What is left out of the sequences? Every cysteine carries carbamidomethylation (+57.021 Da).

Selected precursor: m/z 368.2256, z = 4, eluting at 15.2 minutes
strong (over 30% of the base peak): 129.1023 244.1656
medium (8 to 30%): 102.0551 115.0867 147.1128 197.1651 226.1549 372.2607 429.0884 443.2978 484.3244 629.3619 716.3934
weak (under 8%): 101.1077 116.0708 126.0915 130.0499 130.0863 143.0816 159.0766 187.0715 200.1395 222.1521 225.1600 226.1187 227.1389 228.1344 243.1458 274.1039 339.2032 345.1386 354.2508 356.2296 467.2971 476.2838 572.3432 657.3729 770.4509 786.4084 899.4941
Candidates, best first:
- KLNKKAASGEAKPK	0.99
Formula: C64H116N20O19
Backbone bonds with an ion: 9 of 13
Precursor neutral mass: 1468.873 Da
Peak annotations:
* 101.11 = a(1)
* 102.06 = E immonium
* 115.09 = internal AA-CO
* 129.10 = y(1)-H2O
* 130.09 = y(1)-NH3
* 143.08 = internal AA
* 147.11 = y(1)
* 159.08 = internal AS
* 187.07 = internal GE
* 200.14 = internal KA
* 222.15 = y(4)^2
* 225.16 = b(2)-NH3
* 226.15 = y(2)-H2O
* 227.14 = y(2)-NH3
* 228.13 = internal LN
* 243.15 = internal NK
* 244.17 = y(2)
* 274.10 = internal SGE
* 339.20 = b(3)-NH3
* 345.14 = internal ASGE
* 354.25 = y(3)-H2O
* 356.23 = b(3)
* 372.26 = y(3)
* 443.30 = y(4)
* 467.30 = b(4)-NH3
* 484.32 = b(4)
* 572.34 = y(5)
* 629.36 = y(6)
* 716.39 = y(7)

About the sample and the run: In terms of species, the sample is from Homo sapiens. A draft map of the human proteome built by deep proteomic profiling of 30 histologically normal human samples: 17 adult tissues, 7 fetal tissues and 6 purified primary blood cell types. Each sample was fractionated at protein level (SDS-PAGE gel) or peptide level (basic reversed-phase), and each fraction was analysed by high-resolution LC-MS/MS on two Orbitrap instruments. Experimental condition: clinical group: histologically normal; time: adult; material: platelets; extract: basic reversed-phase peptide fractionation; method: basic reversed-phase fractionation, LTQ Orbitrap Velos; fraction: 24. The peptide ions were fragmented by HCD.